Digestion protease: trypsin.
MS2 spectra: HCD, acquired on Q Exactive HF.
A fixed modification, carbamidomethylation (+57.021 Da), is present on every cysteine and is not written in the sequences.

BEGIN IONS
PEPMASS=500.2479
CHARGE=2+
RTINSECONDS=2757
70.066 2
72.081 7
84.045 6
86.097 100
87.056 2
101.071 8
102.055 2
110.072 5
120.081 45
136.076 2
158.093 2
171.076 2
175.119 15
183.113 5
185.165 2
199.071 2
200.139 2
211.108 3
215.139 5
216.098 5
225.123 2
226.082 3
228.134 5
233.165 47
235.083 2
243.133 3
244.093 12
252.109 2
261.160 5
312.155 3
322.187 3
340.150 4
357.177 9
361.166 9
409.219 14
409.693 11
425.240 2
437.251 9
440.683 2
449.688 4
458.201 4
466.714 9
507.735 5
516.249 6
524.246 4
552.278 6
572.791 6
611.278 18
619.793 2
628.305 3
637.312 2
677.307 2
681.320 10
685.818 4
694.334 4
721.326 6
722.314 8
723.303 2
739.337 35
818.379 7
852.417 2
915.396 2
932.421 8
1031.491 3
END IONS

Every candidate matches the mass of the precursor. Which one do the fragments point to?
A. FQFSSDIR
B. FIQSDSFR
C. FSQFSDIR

Result: B, FIQSDSFR.

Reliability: 99%
Matched peaks:
immonium L/I 86.097
a2 233.165
immonium F 120.081
y6 739.337
y5 611.278
y1 175.119
y3 409.219
y6-H2O^2 361.166
y6-NH3 722.314
immonium Q 101.071
y6-H2O 721.326
immonium Q-NH3 84.045
b2 261.160
internal QS 216.098
y4 524.246
y2 322.187
y1-NH3 158.093
y7 852.417
Likely also present: INELVNHEDYVR, 3+, precursor 500.92. Ions: b2 228.134, b3 357.177, y3 437.251, y4 552.278, y5 681.320, y6 818.379, y7 932.421, y8 1031.491